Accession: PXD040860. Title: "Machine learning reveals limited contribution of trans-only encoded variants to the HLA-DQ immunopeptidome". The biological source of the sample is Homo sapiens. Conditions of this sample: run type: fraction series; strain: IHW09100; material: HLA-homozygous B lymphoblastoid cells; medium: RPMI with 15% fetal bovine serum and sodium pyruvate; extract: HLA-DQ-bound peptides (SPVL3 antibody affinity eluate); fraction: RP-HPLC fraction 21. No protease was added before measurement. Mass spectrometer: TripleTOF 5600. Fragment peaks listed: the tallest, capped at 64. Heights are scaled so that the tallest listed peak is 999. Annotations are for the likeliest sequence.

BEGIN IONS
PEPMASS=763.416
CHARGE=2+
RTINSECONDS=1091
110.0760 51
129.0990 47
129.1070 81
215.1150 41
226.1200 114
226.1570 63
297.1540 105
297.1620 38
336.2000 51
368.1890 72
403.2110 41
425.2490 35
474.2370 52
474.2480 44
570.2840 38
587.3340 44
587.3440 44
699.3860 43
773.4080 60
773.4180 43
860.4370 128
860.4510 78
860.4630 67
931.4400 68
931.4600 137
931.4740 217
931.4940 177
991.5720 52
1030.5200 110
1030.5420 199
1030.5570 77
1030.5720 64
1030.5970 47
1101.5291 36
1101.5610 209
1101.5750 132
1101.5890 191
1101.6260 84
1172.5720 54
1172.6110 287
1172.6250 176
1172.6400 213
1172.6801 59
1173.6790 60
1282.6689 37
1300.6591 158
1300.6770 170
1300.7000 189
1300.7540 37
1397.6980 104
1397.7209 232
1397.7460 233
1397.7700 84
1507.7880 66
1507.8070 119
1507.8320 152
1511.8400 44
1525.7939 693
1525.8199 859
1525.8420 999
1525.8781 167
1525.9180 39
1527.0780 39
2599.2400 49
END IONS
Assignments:
y5	403.2110
y6	474.2370
y7	587.3340
y8	773.4080
y9	860.4370
y10	931.4740
y11	1030.5420
y12	1101.5750
y13	1172.6110
y14	1300.6770
y15	1397.7209
y15(2+)	699.3860
b2	226.1570
b4	425.2490
y2-NH3	215.1150
y7-NH3	570.2840
y14-H2O	1282.6689
b3-H2O	336.2000
prec	1525.8199
int(PQA)	297.1540
int(PQAA)	368.1890
Best hit: KPQAAVASWLAGGGRG 99%
Modifications: none
Elemental formula: C67H108N22O19
Bonds covered: 11 of 15
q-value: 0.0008
Taxon: Homo sapiens
Precursor neutral mass: 1524.817 Da
Residues the ladder does not order: G12-G16